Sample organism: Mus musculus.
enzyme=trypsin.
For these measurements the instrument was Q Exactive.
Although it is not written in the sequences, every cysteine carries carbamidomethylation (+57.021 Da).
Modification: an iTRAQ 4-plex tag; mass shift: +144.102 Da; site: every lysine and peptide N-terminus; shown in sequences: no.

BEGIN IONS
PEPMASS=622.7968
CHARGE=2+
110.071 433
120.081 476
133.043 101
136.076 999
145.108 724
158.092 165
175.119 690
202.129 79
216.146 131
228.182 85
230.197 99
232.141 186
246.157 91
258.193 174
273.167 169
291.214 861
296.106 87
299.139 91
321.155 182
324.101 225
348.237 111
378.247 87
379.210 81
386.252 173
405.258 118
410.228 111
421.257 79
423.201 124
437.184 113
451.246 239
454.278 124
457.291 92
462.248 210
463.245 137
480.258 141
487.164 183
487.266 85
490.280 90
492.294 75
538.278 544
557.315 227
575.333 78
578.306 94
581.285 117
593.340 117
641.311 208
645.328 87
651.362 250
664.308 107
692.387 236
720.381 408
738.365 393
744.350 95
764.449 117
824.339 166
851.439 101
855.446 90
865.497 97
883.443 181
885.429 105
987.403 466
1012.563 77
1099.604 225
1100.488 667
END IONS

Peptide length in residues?
7 amino acid residues.

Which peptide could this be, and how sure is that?
LYCYYYR
ID confidence: confident

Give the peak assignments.
y1 at 175.119, y4 at 664.308, y5 at 824.339, y6 at 987.403, b1 at 258.193, b2 at 421.257, b3 at 581.285, b4 at 744.350, y1-NH3 at 158.092, y2-NH3 at 321.155, a1 at 230.197, int YCY at 487.164, C(cam) immonium at 133.043, Y immonium at 136.076, tag ion at 145.108

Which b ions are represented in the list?
b1, b2, b3 and b4.

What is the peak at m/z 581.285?
m/z 581.285 is b3: the first 3 residues (LYC), charge 1+.

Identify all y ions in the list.
y1, y4, y5 and y6.

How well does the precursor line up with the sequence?
That is an error of -2.2 ppm, since the calculated m/z is 622.7982.